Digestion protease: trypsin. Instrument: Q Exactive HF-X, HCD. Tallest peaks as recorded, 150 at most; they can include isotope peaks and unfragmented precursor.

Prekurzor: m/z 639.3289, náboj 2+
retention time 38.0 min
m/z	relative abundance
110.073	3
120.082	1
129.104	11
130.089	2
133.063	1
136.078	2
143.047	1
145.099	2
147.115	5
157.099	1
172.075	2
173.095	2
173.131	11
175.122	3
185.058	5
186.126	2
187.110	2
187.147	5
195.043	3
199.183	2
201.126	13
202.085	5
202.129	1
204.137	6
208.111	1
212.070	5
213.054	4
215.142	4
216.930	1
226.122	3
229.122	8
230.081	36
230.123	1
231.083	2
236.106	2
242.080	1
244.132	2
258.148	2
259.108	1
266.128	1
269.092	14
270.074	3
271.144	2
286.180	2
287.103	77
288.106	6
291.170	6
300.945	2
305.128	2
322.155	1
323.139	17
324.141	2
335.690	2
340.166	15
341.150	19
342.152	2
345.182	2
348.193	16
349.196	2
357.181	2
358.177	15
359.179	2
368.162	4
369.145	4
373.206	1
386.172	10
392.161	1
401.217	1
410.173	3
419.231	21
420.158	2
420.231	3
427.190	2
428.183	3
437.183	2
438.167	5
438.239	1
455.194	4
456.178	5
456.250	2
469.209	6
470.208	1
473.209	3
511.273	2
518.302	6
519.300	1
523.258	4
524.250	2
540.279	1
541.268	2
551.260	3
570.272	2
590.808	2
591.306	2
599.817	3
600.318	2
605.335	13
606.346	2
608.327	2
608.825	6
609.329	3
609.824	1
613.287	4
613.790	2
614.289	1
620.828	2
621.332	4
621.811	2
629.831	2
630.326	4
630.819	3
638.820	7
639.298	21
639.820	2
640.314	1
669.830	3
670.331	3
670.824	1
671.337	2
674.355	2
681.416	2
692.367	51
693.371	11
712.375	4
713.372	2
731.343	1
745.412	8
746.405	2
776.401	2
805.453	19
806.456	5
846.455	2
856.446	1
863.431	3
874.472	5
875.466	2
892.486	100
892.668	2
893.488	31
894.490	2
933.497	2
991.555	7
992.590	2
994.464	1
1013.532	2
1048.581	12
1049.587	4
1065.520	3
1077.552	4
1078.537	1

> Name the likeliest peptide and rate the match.
DNGVSISSVAGSGK, almost certain

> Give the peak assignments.
y1-H2O = 129.104, y1-NH3 = 130.089, y1 = 147.115, int(GV) = 157.099, int(NG) = 172.075, int(SI-CO) = 173.131, y2-H2O = 186.126, y2-NH3 = 187.110, int(SI) = 201.126, a2 = 202.085, int(SI) isotope = 202.129, y2 = 204.137, b2-H2O = 212.070, b2-NH3 = 213.054, int(GVS-H2O) = 226.122, b2 = 230.081, b2 isotope = 231.083, int(GVS) = 244.132, int(SVA) = 258.148, a3 = 259.108, b3-H2O = 269.092, b3-NH3 = 270.074, int(NGV) = 271.144, b3 = 287.103, b3 isotope = 288.106, y3 = 291.170, int(SSVA) = 345.182, y4 = 348.193, y4 isotope = 349.196, a4 = 358.177, a4 isotope = 359.179, b4-H2O = 368.162, b4-NH3 = 369.145, b4 = 386.172, y5-H2O = 401.217, y5 = 419.231, y5 isotope = 420.231, b5-H2O = 455.194, b5-NH3 = 456.178, b5 = 473.209, y6 = 518.302, y7 = 605.335, precursor-H2O++ = 630.326, precursor-NH3++ = 630.819, y8-H2O = 674.355, y8 = 692.367, y8 isotope = 693.371, y9 = 805.453, y9 isotope = 806.456, y10-H2O = 874.472, y10 = 892.486, y10 isotope = 893.488, y10 2nd isotope = 894.490, y11 = 991.555, y12 = 1048.581, y12 isotope = 1049.587
Likely co-fragmented peptide: TIAMSSTDGLQR [z=2] - y1 = 175.122, b2 = 215.142, b3 = 286.180, y7 = 776.401, y8 = 863.431, y10 = 1065.520